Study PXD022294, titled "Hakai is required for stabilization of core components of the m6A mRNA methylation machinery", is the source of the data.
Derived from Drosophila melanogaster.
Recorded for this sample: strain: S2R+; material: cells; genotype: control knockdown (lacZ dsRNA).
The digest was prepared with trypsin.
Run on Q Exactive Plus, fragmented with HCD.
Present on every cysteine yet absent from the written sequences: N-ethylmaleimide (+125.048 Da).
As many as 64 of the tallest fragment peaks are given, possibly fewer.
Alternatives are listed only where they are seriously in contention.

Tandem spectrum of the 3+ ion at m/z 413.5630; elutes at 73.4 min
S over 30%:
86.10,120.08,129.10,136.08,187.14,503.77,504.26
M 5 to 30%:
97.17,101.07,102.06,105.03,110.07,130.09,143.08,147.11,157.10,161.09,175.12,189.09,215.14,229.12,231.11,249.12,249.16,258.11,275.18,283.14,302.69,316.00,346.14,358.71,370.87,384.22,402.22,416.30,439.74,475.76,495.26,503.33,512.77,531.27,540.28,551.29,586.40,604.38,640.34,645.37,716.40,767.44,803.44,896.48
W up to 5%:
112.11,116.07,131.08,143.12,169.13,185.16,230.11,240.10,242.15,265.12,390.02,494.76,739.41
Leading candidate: TLQEYTSLKR (prob. 0.99)
Modified residues: none | Monoisotopic mass: 1237.6667 Da | Mass error: +0.4 ppm | Bonds covered: 7 of 9 | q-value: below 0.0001 | Source protein: Rho GTPase-activating protein 92B (RhoGAP92B, Q9VDS5) | Position in protein: 149-158 | Protein's organism: Drosophila melanogaster | Measured neutral mass: 1237.667 Da | Order not fixed by the main ion series: T1-L2, L8-K9
Ion assignments:
imm. L/I 86.10
imm. Q 101.07
imm. E 102.06
imm. Y 136.08
TS-CO internal 161.09
y1 175.12
a2 187.14
TS internal 189.09
b2 215.14
QE-CO internal 230.11
QE-H2O internal 240.10
LQ internal 242.15
QE internal 258.11
YT internal 265.12
y5++ 302.69
y6++ 384.22
y3 416.30
y7-H2O++ 439.74
y4 503.33
y8-H2O++ 503.77
y8-NH3++ 504.26
y8++ 512.77
y5 604.38
y6 767.44
y7 896.48